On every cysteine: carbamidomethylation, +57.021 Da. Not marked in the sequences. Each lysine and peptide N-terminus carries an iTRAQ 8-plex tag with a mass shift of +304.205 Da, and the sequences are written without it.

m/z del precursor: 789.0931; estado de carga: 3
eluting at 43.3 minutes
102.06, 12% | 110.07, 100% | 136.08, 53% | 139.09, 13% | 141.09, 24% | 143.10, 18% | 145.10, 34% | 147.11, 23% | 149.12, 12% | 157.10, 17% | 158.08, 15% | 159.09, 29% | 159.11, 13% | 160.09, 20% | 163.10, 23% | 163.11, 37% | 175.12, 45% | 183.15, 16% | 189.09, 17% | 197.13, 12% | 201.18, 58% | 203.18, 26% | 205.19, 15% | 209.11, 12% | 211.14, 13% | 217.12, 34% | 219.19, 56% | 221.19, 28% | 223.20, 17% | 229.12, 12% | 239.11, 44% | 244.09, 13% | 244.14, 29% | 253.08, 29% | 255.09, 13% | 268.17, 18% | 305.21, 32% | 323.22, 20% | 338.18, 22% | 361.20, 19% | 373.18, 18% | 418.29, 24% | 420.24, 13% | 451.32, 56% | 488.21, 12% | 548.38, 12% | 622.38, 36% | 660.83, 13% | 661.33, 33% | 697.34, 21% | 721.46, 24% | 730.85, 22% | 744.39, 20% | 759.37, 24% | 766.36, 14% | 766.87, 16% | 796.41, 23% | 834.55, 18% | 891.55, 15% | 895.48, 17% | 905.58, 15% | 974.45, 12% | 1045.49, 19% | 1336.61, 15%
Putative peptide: YDNVVP(+15.99)DAEHALVGNK - 55%; YDNVVPDAEH(+15.99)ALVGNK - 15%
Observed mass: 2364.257 Da
Identified fragments for the first candidate: 451.32 [y1]; 622.38 [y3]; 721.46 [y4]; 834.55 [y5]; 905.58 [y6]; 697.34 [b3]; 796.41 [b4]; 895.48 [b5]; 730.85 [b10 2+]; 766.36 [b11 2+]; 102.06 [imm(E)]; 110.07 [imm(H)]; 136.08 [imm(Y)]; 766.87 [b11 2+ isotope]

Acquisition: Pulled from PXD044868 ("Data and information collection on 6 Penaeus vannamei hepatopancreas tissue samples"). Species of origin: Penaeus vannamei. Sample conditions: material: hepatopancreas; treatment: white spot syndrome virus infection; time: 12 h post infection. Digest: trypsin. Run on Q Exactive HF.